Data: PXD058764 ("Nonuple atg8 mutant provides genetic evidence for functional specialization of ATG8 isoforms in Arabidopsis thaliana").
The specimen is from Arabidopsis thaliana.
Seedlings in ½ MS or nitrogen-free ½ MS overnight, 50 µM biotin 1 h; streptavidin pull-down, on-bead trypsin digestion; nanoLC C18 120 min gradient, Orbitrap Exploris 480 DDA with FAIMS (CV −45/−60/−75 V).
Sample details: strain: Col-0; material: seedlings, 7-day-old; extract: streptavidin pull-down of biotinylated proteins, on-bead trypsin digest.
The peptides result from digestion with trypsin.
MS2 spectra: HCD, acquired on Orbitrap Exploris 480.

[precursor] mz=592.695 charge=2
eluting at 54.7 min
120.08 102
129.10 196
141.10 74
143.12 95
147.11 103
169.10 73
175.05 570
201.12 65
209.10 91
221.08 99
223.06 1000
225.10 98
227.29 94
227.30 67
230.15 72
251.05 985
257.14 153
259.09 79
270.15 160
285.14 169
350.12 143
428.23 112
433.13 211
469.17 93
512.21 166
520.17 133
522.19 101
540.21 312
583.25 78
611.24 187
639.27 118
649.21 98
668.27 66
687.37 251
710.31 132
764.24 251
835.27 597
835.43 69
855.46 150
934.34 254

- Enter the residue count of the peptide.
  A total of 11 residues.

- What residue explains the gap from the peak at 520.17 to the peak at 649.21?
  The observed gap, 129.04, agrees with the residue mass of glutamate (E), 129.04.

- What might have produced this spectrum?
  * TC[Methylthio]VADESHAGC[Methylthio]: high

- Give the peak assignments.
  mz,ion
209.10,internal HA
223.06,a2
225.10,internal SH
251.05,b2
350.12,b3
433.13,y4
469.17,internal DESH
520.17,y5
649.21,y6
764.24,y7
835.27,y8
934.34,y9

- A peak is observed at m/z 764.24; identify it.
  That peak, m/z 764.24, is y7: the last 7 residues (DESHAGC), charge 1+.

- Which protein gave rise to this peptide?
  Albumin (ALB, P02769, Bos taurus), residues 76 to 86.

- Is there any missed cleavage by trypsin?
  None present.

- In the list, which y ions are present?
  y4, y5, y6, y7, y8 and y9.